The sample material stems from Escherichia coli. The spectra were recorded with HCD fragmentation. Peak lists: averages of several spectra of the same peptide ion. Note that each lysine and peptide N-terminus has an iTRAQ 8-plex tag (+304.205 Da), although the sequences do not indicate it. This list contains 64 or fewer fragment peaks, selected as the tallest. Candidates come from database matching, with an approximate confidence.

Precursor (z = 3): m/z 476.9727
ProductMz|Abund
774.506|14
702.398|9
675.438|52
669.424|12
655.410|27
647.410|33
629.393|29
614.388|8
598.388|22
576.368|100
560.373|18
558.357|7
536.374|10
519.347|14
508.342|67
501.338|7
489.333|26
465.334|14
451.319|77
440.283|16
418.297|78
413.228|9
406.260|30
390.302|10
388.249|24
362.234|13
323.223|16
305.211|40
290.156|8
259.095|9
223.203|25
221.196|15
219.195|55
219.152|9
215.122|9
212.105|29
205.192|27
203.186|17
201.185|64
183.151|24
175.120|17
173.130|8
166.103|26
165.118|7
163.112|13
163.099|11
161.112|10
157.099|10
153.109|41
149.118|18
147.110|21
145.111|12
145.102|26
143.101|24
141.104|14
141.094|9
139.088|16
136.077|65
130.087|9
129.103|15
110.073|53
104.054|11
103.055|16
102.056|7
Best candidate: TIGVVFGK (0.99)
Elemental formula: C53[13C]14H113N15[15N]2O16
Monoisotopic mass: 1427.8962 Da
Matched intensity: 28%
Bonds covered: 7 of 7
Protein match: Trifunctional NAD biosynthesis/regulator protein NadR (nadR, P27278)
Protein positions: 65-72
Residues whose order the peaks leave open: none
Fragment annotation:
  576.37 b3
  451.32 y1
  508.34 y2
  675.44 b4
  305.21 whole tag
  406.26 b1
  655.41 y3
  774.51 b5
  519.35 b2
  558.36 b3-H2O
  501.34 b2-H2O